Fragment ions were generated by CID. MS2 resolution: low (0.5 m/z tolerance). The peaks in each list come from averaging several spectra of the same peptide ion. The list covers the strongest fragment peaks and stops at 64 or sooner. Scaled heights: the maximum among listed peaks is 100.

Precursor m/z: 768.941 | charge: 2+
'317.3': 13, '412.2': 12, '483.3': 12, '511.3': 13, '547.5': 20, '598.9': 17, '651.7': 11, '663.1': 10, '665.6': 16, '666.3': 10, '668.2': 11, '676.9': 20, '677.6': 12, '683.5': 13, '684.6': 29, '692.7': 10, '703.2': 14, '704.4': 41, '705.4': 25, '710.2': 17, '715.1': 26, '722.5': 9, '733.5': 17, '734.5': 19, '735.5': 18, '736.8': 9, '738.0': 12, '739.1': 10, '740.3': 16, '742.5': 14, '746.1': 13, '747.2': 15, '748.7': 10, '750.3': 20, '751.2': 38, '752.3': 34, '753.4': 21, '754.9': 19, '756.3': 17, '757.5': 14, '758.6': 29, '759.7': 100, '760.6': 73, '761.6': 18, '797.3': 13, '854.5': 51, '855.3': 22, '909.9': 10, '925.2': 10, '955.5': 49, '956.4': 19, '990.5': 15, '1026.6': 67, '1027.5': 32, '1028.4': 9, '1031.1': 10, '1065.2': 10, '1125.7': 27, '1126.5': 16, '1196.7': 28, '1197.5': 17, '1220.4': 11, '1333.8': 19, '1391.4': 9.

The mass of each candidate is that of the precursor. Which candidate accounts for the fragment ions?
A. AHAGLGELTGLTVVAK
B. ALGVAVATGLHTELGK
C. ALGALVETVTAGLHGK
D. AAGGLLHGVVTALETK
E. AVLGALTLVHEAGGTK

The answer is B, ALGVAVATGLHTELGK. Ion types: b and y; matched: 4 for A, 19 for B, 9 for C, 4 for D and 7 for E.

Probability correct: 99%
Fragment matches: y3 (317.3), b5 (412.2), a6 (483.3), b6 (511.3), y5 (547.5), y12(2+) (598.9), y14(2+) (676.9), b8 (683.5), b9-H2O (722.5), y15(2+) (733.5), prec-H2O(2+) (759.7), y8 (854.5), y9 (955.5), y9 13C (956.4), b11 (990.5), y10 (1026.6), y10 13C (1027.5), y11 (1125.7), y11 13C (1126.5), y12 (1196.7), y12 13C (1197.5), b14 (1333.8)